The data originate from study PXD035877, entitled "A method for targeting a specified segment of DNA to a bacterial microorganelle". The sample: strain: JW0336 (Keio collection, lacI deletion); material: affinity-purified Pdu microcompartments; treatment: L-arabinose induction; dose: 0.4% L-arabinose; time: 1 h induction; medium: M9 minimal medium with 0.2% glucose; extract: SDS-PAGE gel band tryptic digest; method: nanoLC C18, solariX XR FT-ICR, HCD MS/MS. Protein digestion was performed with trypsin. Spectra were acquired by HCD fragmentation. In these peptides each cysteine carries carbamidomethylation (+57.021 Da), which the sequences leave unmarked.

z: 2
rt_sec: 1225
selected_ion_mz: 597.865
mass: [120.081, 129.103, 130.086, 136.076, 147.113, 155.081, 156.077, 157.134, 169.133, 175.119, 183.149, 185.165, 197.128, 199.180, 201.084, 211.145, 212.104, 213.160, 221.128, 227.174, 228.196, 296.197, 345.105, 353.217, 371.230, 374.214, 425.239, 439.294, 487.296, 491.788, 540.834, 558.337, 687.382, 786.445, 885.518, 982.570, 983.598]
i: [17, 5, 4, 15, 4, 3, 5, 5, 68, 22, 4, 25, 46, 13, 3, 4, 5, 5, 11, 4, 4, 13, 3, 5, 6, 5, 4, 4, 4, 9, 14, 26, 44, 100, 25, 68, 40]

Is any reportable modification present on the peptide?
No modifications to list.

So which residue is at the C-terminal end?
Arginine, R.

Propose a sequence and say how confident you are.
VIPVVEAIAQR [0.99]

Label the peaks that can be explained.
mz,ion
175.119,y1 +R
374.214,y3 +AQ
487.296,y4 +I
558.337,y5 +A
687.382,y6 +E
786.445,y7 +V
885.518,y8 +V
982.570,y9 +P
491.788,y9^2
213.160,b2 +VI
185.165,a2
169.133,int. PV-28
183.149,int. IP-28
197.128,int. PV
211.145,int. IP
296.197,int. PVV
425.239,int. PVVE